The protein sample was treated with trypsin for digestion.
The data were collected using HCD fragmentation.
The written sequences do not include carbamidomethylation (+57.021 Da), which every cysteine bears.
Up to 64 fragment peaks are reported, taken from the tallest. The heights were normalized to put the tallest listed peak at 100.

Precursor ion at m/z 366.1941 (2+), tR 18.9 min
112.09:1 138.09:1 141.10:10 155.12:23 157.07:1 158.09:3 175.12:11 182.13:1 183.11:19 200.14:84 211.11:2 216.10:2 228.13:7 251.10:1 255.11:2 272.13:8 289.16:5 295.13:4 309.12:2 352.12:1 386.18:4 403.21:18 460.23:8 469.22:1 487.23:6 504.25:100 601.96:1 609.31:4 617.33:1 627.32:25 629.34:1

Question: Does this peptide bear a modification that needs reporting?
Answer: Nope.

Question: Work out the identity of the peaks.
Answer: 175.12 y1, 289.16 y2, 403.21 y3, 504.25 y4, 228.13 b2, 158.09 y1-17, 272.13 y2-17, 386.18 y3-17, 487.23 y4-17, 211.11 b2-17, 200.14 a2, 216.10 internal TN, 112.09 Imm-R-17

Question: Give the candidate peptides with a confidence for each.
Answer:
  NITNNR [0.99]

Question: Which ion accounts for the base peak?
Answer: For m/z 504.25, the assignment is y4: the last 4 residues (TNNR), charge 1+.

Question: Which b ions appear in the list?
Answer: b2.